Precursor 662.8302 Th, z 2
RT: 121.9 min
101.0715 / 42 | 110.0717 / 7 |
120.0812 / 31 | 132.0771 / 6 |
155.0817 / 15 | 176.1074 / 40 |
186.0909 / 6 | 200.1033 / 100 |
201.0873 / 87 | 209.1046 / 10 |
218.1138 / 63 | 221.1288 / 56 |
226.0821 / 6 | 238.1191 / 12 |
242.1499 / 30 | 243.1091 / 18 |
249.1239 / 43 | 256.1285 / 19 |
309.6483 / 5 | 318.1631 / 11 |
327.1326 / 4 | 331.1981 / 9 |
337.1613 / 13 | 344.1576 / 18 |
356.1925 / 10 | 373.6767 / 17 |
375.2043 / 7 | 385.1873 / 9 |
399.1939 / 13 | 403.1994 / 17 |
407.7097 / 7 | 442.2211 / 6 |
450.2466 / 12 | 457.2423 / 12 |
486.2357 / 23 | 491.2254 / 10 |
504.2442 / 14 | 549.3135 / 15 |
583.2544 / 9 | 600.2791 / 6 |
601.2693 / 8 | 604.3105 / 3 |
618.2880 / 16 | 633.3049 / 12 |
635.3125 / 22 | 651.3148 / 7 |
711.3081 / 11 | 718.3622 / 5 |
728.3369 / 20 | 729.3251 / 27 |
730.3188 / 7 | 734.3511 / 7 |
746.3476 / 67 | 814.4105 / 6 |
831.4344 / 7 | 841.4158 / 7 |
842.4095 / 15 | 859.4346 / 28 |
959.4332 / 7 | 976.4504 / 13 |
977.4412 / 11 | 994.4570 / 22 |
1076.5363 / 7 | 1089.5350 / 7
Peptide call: FTPGTFTNQIQA (almost certain, 99%)
Modified residues: none | Elemental formula: C60H89N15O19 | Error: -0.1 ppm | Bond coverage: 6 of 11 | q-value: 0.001 | Measured neutral mass: 1323.646 Da | Termini: one end was not made by the enzyme | Residues the ladder does not order: F1-T2, P3-G4, T7-Q9, Q11-A12
Ions assigned:
218.1138 → y2 +QA
331.1981 → y3 +I
1076.5363 → y10
249.1239 → b2 +FT
403.1994 → b4 +PG
504.2442 → b5 +T
651.3148 → b6 +F
994.4570 → b9 +TNQ
200.1033 → y2-18
201.0873 → y2-17
385.1873 → b4-18
486.2357 → b5-18
633.3049 → b6-18
734.3511 → b7-18
976.4504 → b9-18
977.4412 → b9-17
1089.5350 → b10-18
221.1288 → a2
375.2043 → a4
238.1191 → TPG-18 internal
256.1285 → TPG internal
344.1576 → TNQ internal
356.1925 → NQI internal
457.2423 → TNQI internal
491.2254 → FTNQ internal
618.2880 → PGTFTN internal
101.0715 → immonium Q
120.0812 → immonium F

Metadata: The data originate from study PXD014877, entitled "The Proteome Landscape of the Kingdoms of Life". Sample conditions: organism: Gallus gallus; fraction: high-pH fraction 7. Digest: trypsin. Run on Q Exactive, fragmented with HCD.